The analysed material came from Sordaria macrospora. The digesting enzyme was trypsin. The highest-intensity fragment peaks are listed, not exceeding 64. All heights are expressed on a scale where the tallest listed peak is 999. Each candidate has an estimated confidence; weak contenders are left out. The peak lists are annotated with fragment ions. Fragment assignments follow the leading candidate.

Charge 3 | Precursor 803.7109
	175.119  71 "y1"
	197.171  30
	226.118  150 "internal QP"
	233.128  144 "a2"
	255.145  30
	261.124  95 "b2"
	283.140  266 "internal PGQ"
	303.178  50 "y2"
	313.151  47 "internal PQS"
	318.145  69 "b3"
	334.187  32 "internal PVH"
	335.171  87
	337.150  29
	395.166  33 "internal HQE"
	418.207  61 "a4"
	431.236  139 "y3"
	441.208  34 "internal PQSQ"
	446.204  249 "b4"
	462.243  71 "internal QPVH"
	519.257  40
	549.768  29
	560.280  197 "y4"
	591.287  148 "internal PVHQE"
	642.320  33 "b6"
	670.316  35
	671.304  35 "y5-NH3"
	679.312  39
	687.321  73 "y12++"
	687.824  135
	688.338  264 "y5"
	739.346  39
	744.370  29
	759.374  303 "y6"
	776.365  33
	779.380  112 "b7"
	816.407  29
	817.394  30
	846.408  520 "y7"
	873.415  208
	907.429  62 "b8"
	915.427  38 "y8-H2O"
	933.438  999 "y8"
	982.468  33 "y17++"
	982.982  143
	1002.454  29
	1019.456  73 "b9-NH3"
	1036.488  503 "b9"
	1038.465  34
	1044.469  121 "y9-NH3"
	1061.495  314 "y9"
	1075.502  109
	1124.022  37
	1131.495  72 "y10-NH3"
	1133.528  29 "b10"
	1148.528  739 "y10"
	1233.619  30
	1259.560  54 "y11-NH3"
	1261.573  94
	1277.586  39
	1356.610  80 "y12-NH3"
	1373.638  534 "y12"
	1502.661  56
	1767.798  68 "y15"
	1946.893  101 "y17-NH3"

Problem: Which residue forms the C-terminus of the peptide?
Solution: The residue is arginine (R).

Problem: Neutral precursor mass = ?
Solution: 2408.111 Da, where the mass equals 3 times (m/z − 1.00728).

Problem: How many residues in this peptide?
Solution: Residues: 21.

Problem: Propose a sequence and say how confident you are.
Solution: {"YPGQPVHQEPQSQSSAQEQQR": 0.99}

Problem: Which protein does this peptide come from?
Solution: Uncharacterized protein (SMACR_08183, A0A8S8ZMA5), residues 220 to 240.

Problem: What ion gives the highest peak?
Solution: That's y8 at m/z 933.438, in other words the last 8 residues (SSAQEQQR), charge 1+.